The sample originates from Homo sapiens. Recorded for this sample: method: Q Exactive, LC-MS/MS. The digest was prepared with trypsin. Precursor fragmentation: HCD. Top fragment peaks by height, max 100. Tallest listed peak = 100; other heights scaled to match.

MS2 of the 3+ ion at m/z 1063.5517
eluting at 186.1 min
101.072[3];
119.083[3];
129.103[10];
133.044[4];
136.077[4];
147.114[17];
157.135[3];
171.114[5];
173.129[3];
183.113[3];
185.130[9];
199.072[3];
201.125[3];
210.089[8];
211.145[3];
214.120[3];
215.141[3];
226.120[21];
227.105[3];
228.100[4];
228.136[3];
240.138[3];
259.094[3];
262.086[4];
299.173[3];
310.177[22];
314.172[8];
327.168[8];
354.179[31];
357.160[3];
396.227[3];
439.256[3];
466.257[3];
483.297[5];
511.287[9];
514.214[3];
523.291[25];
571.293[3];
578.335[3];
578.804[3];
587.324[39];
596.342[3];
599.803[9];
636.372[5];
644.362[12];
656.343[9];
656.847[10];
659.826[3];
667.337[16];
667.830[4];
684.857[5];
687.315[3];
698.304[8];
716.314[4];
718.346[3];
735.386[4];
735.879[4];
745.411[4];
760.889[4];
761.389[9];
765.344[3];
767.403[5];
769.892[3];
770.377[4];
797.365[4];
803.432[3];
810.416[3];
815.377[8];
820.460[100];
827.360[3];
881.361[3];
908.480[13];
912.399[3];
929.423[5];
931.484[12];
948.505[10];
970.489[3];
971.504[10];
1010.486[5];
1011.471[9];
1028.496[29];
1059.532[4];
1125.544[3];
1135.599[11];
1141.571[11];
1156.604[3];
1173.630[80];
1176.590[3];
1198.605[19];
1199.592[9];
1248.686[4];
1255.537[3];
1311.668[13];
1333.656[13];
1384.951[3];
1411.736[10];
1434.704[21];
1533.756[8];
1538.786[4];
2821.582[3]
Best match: LAQ[Deamidated]EGSEVNVIGIGTSVVTC[Carbamidomethyl]PQQPSLGGVYK, 99%
Mods: deamidation on Q3 and carbamidomethylation on C20 | Chemical formula: C138H226N36O48S | Calculated monoisotopic mass: 3187.6071 Da | Share of listed intensity explained: 73% | Order not fixed by the main ion series: L1-A2, E4-E7, G14-V17, P21-Q22, P24-S25, G28-V29
Peak identities:
| m/z | ion |
|---|---|
| 820.46 | y8 |
| 1173.63 | y11 |
| 587.32 | y11 2+ |
| 354.18 | internal PQQ |
| 1028.50 | b10 |
| 523.29 | y5 |
| 310.18 | y2 |
| 226.12 | internal PQ |
| 1434.70 | y13 |
| 1198.61 | b12 |
| 147.11 | y1 |
| 667.34 | y12 2+ |
| 1333.66 | y12 |
| 1311.67 | b13 |
| 931.48 | y9-NH3 |
| 1141.57 | b11 |
| 129.10 | y1-H2O |
| 948.51 | y9 |
| 185.13 | b2 |
| 511.29 | internal PSLGGV |
| 1011.47 | b10-NH3 |
| 1533.76 | y14 |
| 314.17 | b3 |
| 815.38 | b8 |
| 698.30 | b7-H2O |
| 171.11 | internal IG |
| 767.40 | y14 2+ |
| 636.37 | y6 |
| 929.42 | b9 |
| 1010.49 | b10-H2O |
| 133.04 | immonium C(cam) |
| 136.08 | immonium Y |
| 797.37 | b8-H2O |
| 262.09 | internal TC[Carbamidomethyl] |
| 716.31 | b7 |
| 1538.79 | b16-H2O |
| 1059.53 | y10-NH3 |
| 912.40 | b9-NH3 |
| 173.13 | internal VT-CO |
| 803.43 | y8-NH3 |
| 1156.60 | y11-NH3 |
| 201.13 | internal VT |
| 228.14 | internal GIG |
| 101.07 | immonium Q |
| 259.09 | internal Q[Deamidated]E |
| 214.12 | internal VN |
| 578.80 | y11-NH3 2+ |
| 466.26 | y4 |
| 157.14 | a2 |
| 183.11 | internal VT-H2O |